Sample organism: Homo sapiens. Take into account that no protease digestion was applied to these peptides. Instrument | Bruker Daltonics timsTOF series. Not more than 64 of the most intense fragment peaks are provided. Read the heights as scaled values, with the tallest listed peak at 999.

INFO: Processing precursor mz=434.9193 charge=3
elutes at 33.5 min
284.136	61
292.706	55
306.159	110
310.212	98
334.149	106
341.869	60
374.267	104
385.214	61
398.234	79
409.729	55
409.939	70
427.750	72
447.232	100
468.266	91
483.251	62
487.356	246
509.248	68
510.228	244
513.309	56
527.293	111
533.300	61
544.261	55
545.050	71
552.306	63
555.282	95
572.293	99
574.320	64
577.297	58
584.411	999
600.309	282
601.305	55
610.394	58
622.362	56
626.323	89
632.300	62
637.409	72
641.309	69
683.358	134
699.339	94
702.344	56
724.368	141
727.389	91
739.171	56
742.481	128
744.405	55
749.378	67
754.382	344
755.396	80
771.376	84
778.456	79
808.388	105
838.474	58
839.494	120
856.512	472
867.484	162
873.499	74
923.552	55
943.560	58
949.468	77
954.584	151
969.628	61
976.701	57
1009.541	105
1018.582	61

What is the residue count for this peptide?
11 amino acid residues.

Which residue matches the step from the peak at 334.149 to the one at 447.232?
The residue matching the gap of 113.083 is leucine or isoleucine (L/I), residue mass 113.084.

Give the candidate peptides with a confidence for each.
FWINGTPLVKK
Match confidence: 99%

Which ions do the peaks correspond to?
374.27 (y3) | 487.36 (y4) | 584.41 (y5) | 292.71 (y5^2) | 742.48 (y7) | 856.51 (y8) | 969.63 (y9) | 334.15 (b2) | 447.23 (b3) | 838.47 (y8-18) | 839.49 (y8-17) | 544.26 (b4-17) | 306.16 (a2) | 310.21 (internal-PLV)

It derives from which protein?
Serum amyloid P-component (APCS, P02743), residues 126 to 136.